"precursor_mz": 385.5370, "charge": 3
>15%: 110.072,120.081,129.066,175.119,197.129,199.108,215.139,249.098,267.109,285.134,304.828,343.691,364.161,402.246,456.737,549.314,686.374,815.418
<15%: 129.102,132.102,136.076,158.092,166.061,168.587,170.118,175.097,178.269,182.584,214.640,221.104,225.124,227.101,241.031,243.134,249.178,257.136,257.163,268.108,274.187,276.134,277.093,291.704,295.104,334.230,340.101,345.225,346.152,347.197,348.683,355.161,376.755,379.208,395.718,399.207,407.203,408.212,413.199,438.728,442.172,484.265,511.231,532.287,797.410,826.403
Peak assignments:
mz,ion
110.072,Imm-H
120.081,Imm-F
129.066,int(GA)
158.092,y_1-NH3
175.119,y_1
199.108,int(PE-CO)
215.139,a_2
225.124,b_2-H2O
227.101,int(PE)
243.134,b_2
249.098,int(EH-H2O)
257.163,y_2-NH3
267.109,int(EH)
274.187,y_2
276.134,int(FGA)
285.134,int(HF)
304.828,y_8+++
343.691,y_6++
345.225,y_3
346.152,int(PEH-H2O)
364.161,int(PEH)
399.207,y_7-H2O++
402.246,y_4
408.212,y_7++
456.737,y_8++
511.231,int(PEHF)
532.287,y_5-NH3
549.314,y_5
686.374,y_6
797.410,y_7-H2O
815.418,y_7
Putative peptide: EIPEHFGAVR - 0.99
Mods: none; Chemical formula: C52H79N15O15; Precursor error: +1.0 ppm; Intensity explained: 74%; Cleavages seen: 8 of 9; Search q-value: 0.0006; Protein match: Echinoderm microtubule-associated protein-like 3 (EML3, Q32P44); Residues: 552-561; Organism: Homo sapiens; Stretches of unproven order: E1-I2

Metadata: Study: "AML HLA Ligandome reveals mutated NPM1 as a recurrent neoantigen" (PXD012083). The sample under study is from Homo sapiens. Recorded for this sample: clinical group: acute myeloid leukemia; extract: HLA-bound peptides (immunoprecipitation). Protease: none. MS/MS fragmentation: HCD.